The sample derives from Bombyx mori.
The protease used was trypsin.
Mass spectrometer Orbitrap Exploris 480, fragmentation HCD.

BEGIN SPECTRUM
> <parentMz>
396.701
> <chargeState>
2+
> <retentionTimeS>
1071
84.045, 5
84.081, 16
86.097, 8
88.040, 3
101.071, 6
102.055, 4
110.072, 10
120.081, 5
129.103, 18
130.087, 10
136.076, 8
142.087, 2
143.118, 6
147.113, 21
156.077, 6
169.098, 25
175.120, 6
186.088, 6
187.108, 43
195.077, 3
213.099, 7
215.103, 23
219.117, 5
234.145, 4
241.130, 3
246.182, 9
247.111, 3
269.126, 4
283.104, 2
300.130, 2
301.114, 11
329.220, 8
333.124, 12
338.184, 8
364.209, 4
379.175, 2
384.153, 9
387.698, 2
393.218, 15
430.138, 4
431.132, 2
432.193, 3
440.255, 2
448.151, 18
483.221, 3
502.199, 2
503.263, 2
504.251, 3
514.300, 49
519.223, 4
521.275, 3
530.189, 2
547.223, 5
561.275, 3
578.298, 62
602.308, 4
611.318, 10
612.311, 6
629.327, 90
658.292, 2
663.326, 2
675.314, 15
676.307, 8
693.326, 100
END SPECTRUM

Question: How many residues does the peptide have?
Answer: Length: 7 residues.

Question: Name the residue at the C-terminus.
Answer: Lysine (K).

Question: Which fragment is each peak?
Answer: 147.113: y(1), 246.182: y(2), 393.218: y(3), 521.275: y(4), 578.298: y(5), 693.326: y(6), 215.103: b(2), 547.223: b(5), 129.103: y(1)-H2O, 130.087: y(1)-NH3, 329.220: y(3)-CH4SO, 503.263: y(4)-H2O, 504.251: y(4)-NH3, 514.300: y(5)-CH4SO, 561.275: y(5)-NH3, 629.327: y(6)-CH4SO, 675.314: y(6)-H2O, 483.221: b(5)-CH4SO, 530.189: b(5)-NH3, 187.108: a(2), 519.223: a(5), 387.698: precursor-H2O++, 186.088: GQ internal, 219.117: M(ox)V-CO internal, 247.111: M(ox)V internal, 301.114: DGQ internal, 333.124: GQM(ox) internal, 432.193: GQM(ox)V internal, 448.151: DGQM(ox) internal, 84.045: immonium Q-NH3, 84.081: immonium K-NH3, 88.040: immonium D, 101.071: immonium Q

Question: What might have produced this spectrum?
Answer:
1. VDGQM(ox)VK, probability 0.99

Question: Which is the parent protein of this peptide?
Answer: Apolipophorins (A0A8R2AHC4), residues 1119 to 1125; number of other genes with the same peptide: 2.